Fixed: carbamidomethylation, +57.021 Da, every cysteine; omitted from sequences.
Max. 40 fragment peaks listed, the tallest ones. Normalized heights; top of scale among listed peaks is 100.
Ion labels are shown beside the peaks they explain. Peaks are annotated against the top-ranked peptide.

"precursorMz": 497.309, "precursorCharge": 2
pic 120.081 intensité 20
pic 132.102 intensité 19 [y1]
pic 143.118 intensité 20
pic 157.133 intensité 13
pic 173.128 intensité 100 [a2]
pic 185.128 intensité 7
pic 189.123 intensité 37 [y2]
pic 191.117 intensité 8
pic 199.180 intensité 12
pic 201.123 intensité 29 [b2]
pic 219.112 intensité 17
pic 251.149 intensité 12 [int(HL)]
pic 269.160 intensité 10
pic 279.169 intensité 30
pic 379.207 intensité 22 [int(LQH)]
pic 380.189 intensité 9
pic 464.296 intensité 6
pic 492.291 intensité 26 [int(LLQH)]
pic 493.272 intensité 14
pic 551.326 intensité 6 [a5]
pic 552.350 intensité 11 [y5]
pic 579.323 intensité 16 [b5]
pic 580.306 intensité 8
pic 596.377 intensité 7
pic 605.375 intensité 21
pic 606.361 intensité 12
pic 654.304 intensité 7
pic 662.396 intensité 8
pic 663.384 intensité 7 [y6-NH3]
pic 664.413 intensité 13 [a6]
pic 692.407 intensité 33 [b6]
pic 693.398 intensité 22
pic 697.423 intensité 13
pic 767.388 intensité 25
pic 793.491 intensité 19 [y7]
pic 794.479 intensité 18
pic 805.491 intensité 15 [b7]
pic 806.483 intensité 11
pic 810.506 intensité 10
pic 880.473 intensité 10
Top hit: SLLQHLIGL
ID confidence: near certain, 99%
Backbone bonds with an ion: 6 of 8; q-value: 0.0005; Protein match: Melanoma antigen preferentially expressed in tumors (PRAME, P78395); Observed mass: 992.603 Da; Stretches of unproven order: S1-L2, L3-Q4

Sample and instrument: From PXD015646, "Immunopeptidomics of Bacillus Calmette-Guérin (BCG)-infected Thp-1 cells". Recorded for this sample: organism: Homo sapiens infected with Mycobacterium bovis BCG; strain: THP-1; material: macrophage-like cells (PMA-differentiated); treatment: infection with BCG-GFP; extract: HLA class I-bound peptides (W6/32 immunoprecipitation); fraction: pooled even HPLC fractions. Keep in mind that nobody digested this sample with a protease before measuring it. Acquired on Orbitrap Fusion Lumos.